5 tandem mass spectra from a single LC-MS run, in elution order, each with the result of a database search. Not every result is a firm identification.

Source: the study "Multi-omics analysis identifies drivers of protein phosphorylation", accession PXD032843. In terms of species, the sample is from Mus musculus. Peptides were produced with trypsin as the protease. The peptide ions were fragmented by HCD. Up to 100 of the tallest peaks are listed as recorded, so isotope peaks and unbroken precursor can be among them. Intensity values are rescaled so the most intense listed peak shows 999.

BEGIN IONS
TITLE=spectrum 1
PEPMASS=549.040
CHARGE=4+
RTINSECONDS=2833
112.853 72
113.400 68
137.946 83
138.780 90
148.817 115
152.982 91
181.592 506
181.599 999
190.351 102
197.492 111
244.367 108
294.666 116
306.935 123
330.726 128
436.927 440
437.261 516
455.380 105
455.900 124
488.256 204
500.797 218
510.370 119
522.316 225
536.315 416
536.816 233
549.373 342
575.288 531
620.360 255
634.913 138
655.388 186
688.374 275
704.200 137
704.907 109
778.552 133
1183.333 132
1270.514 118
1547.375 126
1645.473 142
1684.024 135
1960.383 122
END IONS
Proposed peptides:
- [TMTpro]-RPAGGSLGAVS[Phospho]PALSGGQAR - fairly confident
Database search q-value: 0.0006
Explained peaks: y5 (488.256); y6 +S (575.288); y7 +L (688.374); b8++ (500.797); b9++ +A (536.315); b11-H3PO4++ (620.360); b9++ isotope (536.816)

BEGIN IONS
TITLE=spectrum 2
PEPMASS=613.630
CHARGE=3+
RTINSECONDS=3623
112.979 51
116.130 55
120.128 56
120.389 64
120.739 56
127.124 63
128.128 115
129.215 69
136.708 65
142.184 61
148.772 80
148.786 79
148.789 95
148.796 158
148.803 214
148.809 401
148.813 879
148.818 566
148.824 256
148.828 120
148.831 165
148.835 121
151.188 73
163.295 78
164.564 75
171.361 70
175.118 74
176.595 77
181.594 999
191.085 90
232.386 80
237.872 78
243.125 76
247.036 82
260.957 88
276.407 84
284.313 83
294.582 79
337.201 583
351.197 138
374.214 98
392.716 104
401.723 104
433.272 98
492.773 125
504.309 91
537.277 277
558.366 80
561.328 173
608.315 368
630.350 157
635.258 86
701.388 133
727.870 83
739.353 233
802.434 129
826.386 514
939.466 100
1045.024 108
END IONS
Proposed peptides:
- [TMTpro]-AGAGS[Phospho]ATLSMAYAGAR - confident
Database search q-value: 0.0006
Explained peaks: y1 +R (175.118); y4 +AGA (374.214); y5 +Y (537.277); y6 +A (608.315); y7 +M (739.353); y8 +S (826.386); y9 +L (939.466); b2 +[TMTpro]-AG (433.272); b3 +A (504.309); b4 +G (561.328); b5-H3PO4 (630.350); b6-H3PO4 (701.388); b7-H3PO4 (802.434); reporter (127.124); reporter (128.128)

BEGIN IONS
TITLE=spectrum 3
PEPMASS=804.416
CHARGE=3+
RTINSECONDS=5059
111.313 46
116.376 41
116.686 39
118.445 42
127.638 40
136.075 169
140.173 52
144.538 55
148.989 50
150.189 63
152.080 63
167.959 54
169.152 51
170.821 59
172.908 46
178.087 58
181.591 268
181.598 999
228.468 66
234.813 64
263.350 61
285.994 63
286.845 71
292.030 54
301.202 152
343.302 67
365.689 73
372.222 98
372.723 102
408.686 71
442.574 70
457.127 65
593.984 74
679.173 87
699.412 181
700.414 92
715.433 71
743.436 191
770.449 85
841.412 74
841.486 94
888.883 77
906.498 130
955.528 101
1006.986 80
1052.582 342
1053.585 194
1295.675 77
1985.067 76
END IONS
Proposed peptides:
- [TMTpro]-AAS[Phospho]LNYLNQPNAAPLQVSR - fairly confident
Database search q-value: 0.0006
Explained peaks: y6 (699.412); y7 +A (770.449); y8 +A (841.486); y9 +N (955.528); y10 +P (1052.582); b5 (841.412); b5-H3PO4 (743.436); b6-H3PO4 (906.498); imm. Y (136.075); y6 isotope (700.414); y10 isotope (1053.585)

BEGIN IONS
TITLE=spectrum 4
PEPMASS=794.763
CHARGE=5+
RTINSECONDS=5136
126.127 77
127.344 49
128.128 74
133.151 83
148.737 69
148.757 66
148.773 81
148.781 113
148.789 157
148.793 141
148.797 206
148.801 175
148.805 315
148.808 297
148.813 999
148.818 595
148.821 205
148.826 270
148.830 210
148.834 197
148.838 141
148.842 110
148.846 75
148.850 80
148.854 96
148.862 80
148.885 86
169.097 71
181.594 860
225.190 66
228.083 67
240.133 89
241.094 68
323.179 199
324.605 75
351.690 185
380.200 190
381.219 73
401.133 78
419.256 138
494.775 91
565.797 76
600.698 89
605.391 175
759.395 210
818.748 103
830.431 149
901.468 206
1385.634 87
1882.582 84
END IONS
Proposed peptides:
- [TMTpro]-GGPEGGAAPAAPC[Carbamidomethyl]AAGSGPADTEMEEVFDHGS[Phospho]PGK[TMTpro] - tentative
Explained peaks: y3 +PGK[TMTpro] (605.391); b2 +[TMTpro]-GG (419.256); b6 (759.395); b7 +A (830.431); b8 +A (901.468); y8-H3PO4++ (565.797); reporter (126.127); reporter (128.128); reporter (133.151)

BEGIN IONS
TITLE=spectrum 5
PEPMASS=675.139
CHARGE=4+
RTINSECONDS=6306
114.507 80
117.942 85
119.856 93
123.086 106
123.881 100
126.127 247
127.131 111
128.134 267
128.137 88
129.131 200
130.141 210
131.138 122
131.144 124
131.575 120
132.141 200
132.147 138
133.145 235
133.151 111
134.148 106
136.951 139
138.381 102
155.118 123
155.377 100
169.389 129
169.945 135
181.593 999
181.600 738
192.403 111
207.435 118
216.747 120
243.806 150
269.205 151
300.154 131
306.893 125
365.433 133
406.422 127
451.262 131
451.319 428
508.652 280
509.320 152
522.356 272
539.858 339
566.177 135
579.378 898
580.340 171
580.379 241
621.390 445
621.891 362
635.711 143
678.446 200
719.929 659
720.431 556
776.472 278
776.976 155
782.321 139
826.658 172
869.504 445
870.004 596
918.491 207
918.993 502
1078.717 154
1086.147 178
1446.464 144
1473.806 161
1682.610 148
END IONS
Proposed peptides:
- [TMTpro]-K[TMTpro]LEVYQS[Phospho]IADLAVGAK[TMTpro] - confident
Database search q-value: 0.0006
Explained peaks: y1 +K[TMTpro] (451.319); y2 +A (522.356); y3 +G (579.378); y4 +V (678.446); b4 (1078.717); b4++ (539.858); b5++ +Y (621.390); b10++ (918.491); b7-H3PO4++ (719.929); b8-H3PO4++ (776.472); b10-H3PO4++ (869.504); IAD internal (300.154); reporter (126.127); reporter (127.131); reporter (128.134); reporter (128.137); reporter (129.131); reporter (130.141); reporter (131.138); reporter (131.144); reporter (132.141); reporter (132.147); reporter (133.145); reporter (133.151); reporter (134.148); y3 isotope (580.379); b5++ isotope (621.891); b7-H3PO4++ isotope (720.431); b8-H3PO4++ isotope (776.976); b10-H3PO4++ isotope (870.004)